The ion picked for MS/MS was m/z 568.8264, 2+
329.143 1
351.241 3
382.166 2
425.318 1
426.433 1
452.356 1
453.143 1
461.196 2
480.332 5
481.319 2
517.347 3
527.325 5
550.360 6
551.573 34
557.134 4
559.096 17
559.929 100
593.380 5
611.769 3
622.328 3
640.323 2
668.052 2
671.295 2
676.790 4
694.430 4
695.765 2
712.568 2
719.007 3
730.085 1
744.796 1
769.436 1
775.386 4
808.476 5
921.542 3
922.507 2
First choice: QSINTIESLK(+4.03)
Confidence: highly likely
Mods: a SILAC label on K10
Molecular formula: C48H81[2H]4N13O18
Theoretical neutral mass: 1135.6387 Da
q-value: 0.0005
Protein match: Exocyst complex component 3 (EXOC3, O60645)
Precursor neutral mass: 1135.638 Da
Order taken from the database: Q1-S2, I6-E7, S8-K10
Peak labels:
- y3, 351.241
- y5, 593.380
- b6-NH3, 640.323
- y6, 694.430
- y7, 808.476
- y8, 921.542

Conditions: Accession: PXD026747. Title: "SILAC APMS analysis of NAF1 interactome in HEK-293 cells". Species of origin: Homo sapiens. The sample: strain: Flp-In T-REx 293; material: cells; time: 3 h induction. Protein digestion was performed with trypsin. The mass spectrometer was LTQ Orbitrap Elite. Where isotope peaks gave a fragment's charge, it was converted to its singly charged m/z.